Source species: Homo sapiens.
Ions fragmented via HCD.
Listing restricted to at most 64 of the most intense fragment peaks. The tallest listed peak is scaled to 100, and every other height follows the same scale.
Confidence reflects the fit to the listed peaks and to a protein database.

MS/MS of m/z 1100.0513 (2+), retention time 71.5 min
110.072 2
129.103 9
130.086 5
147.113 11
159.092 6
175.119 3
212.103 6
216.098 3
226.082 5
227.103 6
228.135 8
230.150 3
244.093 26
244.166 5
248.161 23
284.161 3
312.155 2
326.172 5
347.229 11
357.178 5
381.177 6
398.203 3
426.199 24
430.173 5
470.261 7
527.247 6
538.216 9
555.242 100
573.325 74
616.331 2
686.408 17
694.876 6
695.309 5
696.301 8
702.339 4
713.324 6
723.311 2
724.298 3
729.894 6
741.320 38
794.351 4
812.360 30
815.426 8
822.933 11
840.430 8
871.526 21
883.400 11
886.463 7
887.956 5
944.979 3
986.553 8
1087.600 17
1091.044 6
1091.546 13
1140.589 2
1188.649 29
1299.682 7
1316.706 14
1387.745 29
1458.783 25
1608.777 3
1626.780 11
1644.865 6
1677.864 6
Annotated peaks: 129.103 is y1-18, 130.086 is y1-17, 147.113 is y1, 159.092 is imm. W, 216.098 is internal-NE-28, 226.082 is internal-NE-18, 227.103 is internal-PE, 228.135 is internal-IN, 230.150 is y2-18, 244.093 is internal-NE, 248.161 is y2, 284.161 is a3, 312.155 is b3, 326.172 is internal-PEV, 347.229 is y3, 357.178 is internal-INE, 398.203 is a4, 426.199 is b4, 430.173 is internal-NEW, 527.247 is a5, 538.216 is b5-17, 555.242 is b5, 573.325 is y5, 686.408 is y6, 713.324 is a6, 723.311 is b6-18, 724.298 is b6-17, 729.894 is y14^2, 741.320 is b6, 794.351 is b7-18, 812.360 is b7, 822.933 is y15^2, 871.526 is y8, 883.400 is b8, 986.553 is y9, 1087.600 is y10, 1091.044 is precursor-18^2, 1091.546 is precursor-17^2, 1188.649 is y11, 1299.682 is y12-17, 1316.706 is y12, 1387.745 is y13, 1458.783 is y14, 1608.777 is b15-18, 1626.780 is b15, 1644.865 is y15
Proposed peptide: [Gln->pyro-Glu]-QSINEWAAQTTDGKLPEVTK (confidence 0.99)
PTMs: cyclisation to pyroglutamate on the N-terminus | Precursor mass error: +1.1 ppm | Observed mass: 2198.088 Da | Order not shown by the fragments: Q1-I3, G13-K14, P16-E17